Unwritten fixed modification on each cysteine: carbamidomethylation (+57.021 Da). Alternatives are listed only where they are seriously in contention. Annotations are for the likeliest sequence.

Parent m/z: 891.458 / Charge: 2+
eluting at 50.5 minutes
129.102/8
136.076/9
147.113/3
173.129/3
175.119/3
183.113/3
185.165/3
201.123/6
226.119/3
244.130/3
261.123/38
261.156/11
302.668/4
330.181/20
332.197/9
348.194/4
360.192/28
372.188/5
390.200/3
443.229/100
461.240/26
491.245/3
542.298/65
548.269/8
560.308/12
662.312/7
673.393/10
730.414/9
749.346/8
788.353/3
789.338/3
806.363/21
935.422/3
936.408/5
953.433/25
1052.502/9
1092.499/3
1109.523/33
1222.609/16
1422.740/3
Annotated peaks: 443.23 b4-H2O+ | 542.30 b5-H2O+ | 261.12 b2+ | 1109.52 y11+ | 360.19 b3+ | 461.24 b4+ | 953.43 y9+ | 806.36 y8+ | 330.18 internal-FVT-H2O | 1222.61 y12+ | 560.31 b5+ | 261.16 y2+ | 673.39 b6+ | 1052.50 y10+ | 730.41 b7+ | 332.20 a3+ | 129.10 y1-H2O+ | 548.27 y5+ | 749.35 y7+ | 662.31 y6+ | 201.12 internal-VT | 372.19 y3-H2O+ | 936.41 y9-NH3+ | 348.19 internal-FVT | 491.25 y4+ | 390.20 y3+ | 147.11 y1+ | 935.42 y9-H2O+ | 173.13 internal-VT-CO | 789.34 y8-NH3+ | 788.35 y8-H2O+ | 183.11 internal-VT-H2O | 1092.50 y11-NH3+ | 244.13 y2-NH3+
Top hit: [Acetyl]-AFVTVLGVFGSNGTENK (99%)
Modifications: acetylation on the N-terminus | Intensity explained: 95% | Bond coverage: 15 of 16 | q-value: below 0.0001 | Protein match: Microtubule associated protein 1S (EmuJ_000346700, A0A068XZZ3) | Position in protein: 2-18 | Order taken from the database: A1-F2

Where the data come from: organism=Echinococcus multilocularis. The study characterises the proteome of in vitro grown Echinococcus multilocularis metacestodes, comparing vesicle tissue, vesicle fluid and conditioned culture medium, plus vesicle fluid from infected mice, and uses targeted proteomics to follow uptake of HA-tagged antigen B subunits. The enzyme used for digestion was trypsin. Fragmentation = HCD.